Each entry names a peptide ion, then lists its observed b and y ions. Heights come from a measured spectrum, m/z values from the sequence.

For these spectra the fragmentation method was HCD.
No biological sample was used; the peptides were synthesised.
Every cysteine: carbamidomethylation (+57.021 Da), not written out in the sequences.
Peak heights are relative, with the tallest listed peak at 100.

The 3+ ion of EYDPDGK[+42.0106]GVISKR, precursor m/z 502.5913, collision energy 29
175.119 3 y1
252.169 2 y4^2+
293.113 1 b2
330.214 3 y6^2+
390.246 8 y3
415.266 2 y7^2+
443.777 19 y8^2+
501.291 18 y9^2+
503.330 8 y4
549.817 100 y10^2+
602.398 2 y5
607.330 22 y11^2+
659.420 12 y6
688.862 2 y12^2+
829.525 1 y7
886.547 5 y8
1001.574 3 y9

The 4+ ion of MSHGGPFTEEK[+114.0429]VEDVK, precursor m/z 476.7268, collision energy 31
147.113 56 y1
246.181 100 y2
284.121 6 b6^2+
356.139 6 b3
357.655 4 b7^2+
361.208 17 y3
408.179 8 b8^2+
416.232 4 y6^2+
470.182 33 b5
480.753 4 y7^2+
490.251 38 y4
537.221 4 b10^2+
567.234 4 b6
589.319 43 y5
591.620 6 y15^3+
595.799 12 y9^2+
714.303 26 b7
717.859 4 y11^2+
815.350 4 b8
831.457 13 y6
960.500 13 y7
1073.436 3 b10
1089.542 4 y8

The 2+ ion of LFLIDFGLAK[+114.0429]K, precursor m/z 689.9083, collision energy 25
147.113 7 y1
261.160 74 b2
374.244 66 b3
389.251 10 y2
460.288 15 y3
487.328 11 b4
503.290 5 y8^2+
559.832 36 y9^2+
573.372 7 y4
602.355 11 b5
630.393 37 y5
633.366 17 y10^2+
749.423 6 b6
777.462 35 y6
806.445 5 b7
892.489 100 y7
919.529 4 b8
990.566 3 b9
1005.573 66 y8
1118.657 53 y9
1232.704 6 b10
1265.725 3 y10

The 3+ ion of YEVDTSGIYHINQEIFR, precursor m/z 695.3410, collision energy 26
175.119 2 y1
293.113 58 b2
322.187 1 y2
392.182 5 b3
435.271 2 y3
507.209 2 b4
528.783 3 y8^2+
564.314 1 y4
610.315 6 y9^2+
666.857 2 y10^2+
692.373 2 y5
695.367 21 y11^2+
738.883 15 y12^2+
789.407 26 y13^2+
806.416 8 y6
846.921 53 y14^2+
896.455 100 y15^2+
919.500 6 y7
960.976 16 y16^2+
1056.558 7 y8
1219.622 7 y9